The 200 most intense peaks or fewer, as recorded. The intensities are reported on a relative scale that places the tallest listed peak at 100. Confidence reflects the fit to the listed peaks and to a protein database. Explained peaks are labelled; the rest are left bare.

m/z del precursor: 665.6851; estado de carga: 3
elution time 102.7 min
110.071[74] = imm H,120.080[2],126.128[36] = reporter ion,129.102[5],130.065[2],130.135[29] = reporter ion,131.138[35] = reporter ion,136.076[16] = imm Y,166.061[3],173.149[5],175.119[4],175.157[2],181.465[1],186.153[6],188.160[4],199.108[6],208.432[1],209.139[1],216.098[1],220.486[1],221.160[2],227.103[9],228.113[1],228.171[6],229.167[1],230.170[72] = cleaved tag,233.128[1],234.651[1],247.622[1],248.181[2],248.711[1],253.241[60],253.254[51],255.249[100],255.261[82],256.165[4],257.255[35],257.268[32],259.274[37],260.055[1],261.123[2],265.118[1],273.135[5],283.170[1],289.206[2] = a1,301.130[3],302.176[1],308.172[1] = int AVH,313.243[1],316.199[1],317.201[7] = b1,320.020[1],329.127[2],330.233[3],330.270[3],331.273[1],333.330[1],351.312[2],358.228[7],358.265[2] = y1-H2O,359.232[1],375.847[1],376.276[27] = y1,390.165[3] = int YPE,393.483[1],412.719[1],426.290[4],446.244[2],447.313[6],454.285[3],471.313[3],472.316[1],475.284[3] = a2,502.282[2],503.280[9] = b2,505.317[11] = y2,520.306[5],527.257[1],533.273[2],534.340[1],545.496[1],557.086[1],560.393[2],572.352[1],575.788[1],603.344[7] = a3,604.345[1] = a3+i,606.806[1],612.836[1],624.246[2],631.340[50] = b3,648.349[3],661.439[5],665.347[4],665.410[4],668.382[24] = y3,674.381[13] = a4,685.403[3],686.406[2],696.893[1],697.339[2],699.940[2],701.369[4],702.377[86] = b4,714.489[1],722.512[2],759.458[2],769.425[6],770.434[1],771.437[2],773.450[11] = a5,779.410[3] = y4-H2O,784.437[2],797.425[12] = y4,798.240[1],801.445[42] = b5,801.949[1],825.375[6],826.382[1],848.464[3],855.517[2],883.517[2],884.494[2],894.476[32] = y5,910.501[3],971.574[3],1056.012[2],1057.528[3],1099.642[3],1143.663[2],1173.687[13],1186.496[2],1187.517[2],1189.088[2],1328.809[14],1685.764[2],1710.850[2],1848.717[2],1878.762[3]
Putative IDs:
- [TMT6plex]-SWQAVHYPEYEK[TMT6plex] (99%)
Modifications: a TMT 6/10/11-plex tag on the N-terminus and a TMT 6/10/11-plex tag on K12
Molecular formula: C88[13C]8H137N19[15N]2O25
Matched intensity: 48%
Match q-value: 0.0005
Protein match: Dipeptidyl peptidase 1 (MGAL_10B025597, A0A8B6HD04)
Residues: 177-188
Stretches of unproven order: H6-Y7

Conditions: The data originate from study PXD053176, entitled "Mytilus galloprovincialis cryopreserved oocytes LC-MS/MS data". The analysed material came from Mytilus galloprovincialis. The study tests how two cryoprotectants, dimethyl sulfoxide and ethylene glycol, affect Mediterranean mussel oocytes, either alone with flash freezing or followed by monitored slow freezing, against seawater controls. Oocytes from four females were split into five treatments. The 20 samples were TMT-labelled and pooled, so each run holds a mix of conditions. The sample: material: oocytes; multiplexed conditions: seawater control, DMSO 1.5 M, ethylene glycol 1.5 M, each cryoprotectant with flash freezing or monitored slow freezing; fraction: 4. Proteolysis: trypsin. The mass spectrometer was LTQ Orbitrap Elite.